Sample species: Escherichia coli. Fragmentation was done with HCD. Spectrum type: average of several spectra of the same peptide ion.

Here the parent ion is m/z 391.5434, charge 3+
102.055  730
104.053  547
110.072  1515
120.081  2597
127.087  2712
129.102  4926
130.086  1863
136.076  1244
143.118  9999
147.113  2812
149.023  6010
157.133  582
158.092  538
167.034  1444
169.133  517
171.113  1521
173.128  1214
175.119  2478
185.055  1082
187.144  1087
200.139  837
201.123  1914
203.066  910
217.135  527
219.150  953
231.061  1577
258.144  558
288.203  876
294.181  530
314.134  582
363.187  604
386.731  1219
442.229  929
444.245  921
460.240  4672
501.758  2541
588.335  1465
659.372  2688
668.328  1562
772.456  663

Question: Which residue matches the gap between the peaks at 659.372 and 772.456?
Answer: The gap comes to 113.084. The residue that fits is leucine or isoleucine (L/I), residue mass 113.084.

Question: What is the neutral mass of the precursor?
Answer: 1171.608 Da; that is (m/z − 1.00728) times 3.

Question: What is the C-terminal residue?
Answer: Lysine, K.

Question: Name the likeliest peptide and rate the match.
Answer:
1) GLDDLAKPSEK (0.99)

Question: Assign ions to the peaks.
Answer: 102.055 [imm E], 129.102 [y1-18], 130.086 [y1-17], 143.118 [a2], 147.113 [y1], 171.113 [b2], 200.139 [internal AK], 203.066 [internal DD-28], 231.061 [internal DD], 258.144 [a3], 314.134 [internal PSE], 363.187 [y3], 386.731 [y7(2+)], 442.229 [y4-18], 444.245 [y8(2+)], 460.240 [y4], 501.758 [y9(2+)], 588.335 [y5], 659.372 [y6], 772.456 [y7]

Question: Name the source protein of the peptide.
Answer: Pyruvate dehydrogenase [ubiquinone] (poxB, P07003), residues 345 to 355.

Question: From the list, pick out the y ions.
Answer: y1, y3, y4, y5, y6, y7, y8 and y9.

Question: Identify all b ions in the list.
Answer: b2.